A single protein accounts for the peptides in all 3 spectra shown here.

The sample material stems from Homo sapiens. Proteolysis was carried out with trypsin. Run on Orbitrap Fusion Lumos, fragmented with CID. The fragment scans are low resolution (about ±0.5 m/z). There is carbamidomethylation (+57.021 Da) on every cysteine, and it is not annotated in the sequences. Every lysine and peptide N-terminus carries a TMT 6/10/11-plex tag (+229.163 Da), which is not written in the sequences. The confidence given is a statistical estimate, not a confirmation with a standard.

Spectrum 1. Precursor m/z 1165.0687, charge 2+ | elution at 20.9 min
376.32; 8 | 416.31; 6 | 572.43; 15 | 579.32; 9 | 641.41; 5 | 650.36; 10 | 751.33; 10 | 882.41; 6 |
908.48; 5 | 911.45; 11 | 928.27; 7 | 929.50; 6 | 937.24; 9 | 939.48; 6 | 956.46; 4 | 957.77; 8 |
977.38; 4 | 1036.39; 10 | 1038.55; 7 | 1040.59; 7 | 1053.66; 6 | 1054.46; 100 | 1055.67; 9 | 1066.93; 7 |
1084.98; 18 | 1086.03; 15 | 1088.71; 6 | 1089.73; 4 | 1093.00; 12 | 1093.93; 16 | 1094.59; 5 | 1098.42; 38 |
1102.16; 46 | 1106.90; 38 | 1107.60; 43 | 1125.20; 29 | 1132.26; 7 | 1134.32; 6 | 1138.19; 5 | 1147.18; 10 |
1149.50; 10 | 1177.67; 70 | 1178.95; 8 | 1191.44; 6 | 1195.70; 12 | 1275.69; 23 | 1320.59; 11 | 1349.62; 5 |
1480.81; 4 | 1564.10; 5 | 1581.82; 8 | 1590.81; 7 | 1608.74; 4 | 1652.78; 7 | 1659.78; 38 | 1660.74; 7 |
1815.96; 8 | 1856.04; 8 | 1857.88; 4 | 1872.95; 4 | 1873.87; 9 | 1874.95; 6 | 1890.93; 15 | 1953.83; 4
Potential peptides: {"SVYATMGDHENRS[Phospho]PVK": "99%"}
Matched peaks: y1 (376.32) | y3 (572.43) | y8 (1275.69) | b2 (416.31) | b3 (579.32) | b4 (650.36) | b5 (751.33) | b6 (882.41) | b7 (939.48) | b8 (1054.46) | b9 (1191.44) | b10 (1320.59) | b12 (1590.81) | b15 (1953.83) | b15^2+ (977.38) | y4-98 (641.41) | y7-98 (1040.59) | y8-98 (1177.67) | y10-98 (1349.62) | y11-98 (1480.81) | y12-98 (1581.82) | y13-98 (1652.78) | y14-98 (1815.96) | y14-98^2+ (908.48) | b8-18 (1036.39) | b13-98 (1659.78) | a7 (911.45) | b13-98 13C (1660.74)

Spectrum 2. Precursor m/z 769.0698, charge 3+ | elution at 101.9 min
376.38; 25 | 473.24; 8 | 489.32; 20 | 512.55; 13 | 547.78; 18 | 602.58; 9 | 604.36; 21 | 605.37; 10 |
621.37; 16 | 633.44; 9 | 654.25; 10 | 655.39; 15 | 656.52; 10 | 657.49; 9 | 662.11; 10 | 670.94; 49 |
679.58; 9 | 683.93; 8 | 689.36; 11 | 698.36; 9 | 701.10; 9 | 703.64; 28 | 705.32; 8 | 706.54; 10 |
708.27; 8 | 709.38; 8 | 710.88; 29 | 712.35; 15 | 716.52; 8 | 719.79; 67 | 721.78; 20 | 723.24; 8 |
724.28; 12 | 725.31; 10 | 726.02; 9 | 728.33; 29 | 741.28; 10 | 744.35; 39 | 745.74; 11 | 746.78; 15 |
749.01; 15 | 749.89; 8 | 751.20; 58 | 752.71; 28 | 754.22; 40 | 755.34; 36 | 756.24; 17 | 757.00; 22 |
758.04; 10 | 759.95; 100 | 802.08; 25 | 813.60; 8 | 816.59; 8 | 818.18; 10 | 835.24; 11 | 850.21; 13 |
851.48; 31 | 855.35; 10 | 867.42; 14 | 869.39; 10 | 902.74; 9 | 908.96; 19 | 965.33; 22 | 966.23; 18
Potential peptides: {"RGS[Phospho]EGGVAAFVDFVDIK": "99%"}
Matched peaks: y1 (376.38) | y2 (489.32) | y3 (604.36) | b9^2+ (547.78) | b10^2+ (621.37) | b11^2+ (670.94) | b12^2+ (728.33) | b13^2+ (802.08) | b14^2+ (851.48) | b15^2+ (908.96) | b5-98 (698.36) | b12-98^2+ (679.58) | y6 or b16^2+ (965.33) | y3 13C (605.37)

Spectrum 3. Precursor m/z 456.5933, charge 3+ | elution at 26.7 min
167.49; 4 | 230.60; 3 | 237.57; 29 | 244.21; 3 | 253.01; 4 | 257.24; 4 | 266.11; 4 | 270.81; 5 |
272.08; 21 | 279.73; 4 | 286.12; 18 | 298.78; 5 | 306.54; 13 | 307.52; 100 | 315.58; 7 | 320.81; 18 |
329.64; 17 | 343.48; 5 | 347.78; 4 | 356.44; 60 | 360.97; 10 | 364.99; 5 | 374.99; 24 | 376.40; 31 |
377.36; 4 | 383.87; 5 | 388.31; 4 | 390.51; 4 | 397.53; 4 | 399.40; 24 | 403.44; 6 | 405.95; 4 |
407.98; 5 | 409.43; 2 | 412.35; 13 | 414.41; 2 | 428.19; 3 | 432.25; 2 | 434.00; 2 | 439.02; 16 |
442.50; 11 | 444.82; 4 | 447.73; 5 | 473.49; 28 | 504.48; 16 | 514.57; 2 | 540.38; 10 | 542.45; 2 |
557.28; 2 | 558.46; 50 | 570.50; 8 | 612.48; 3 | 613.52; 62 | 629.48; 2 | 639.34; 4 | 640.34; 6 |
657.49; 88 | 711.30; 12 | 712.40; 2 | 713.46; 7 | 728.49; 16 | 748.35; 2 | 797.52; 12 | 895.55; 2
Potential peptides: {"LNTVAS[Phospho]PK": "99%"}
Matched peaks: y1 (376.40) | y2 (473.49) | y3 (640.34) | y4 (711.30) | y4^2+ (356.44) | y5^2+ (405.95) | b1 (343.48) | b3 (558.46) | b4 (657.49) | b4^2+ (329.64) | b5 (728.49) | b5^2+ (364.99) | b6 (895.55) | y3-98 (542.45) | y4-98^2+ (307.52) | y7-18^2+ (504.48) | b3-18 (540.38) | b6-98 (797.52) | b6-98^2+ (399.40) | y1 13C (377.36) | y4 13C (712.40)

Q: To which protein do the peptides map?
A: Msx2-interacting protein (SPEN, Q96T58).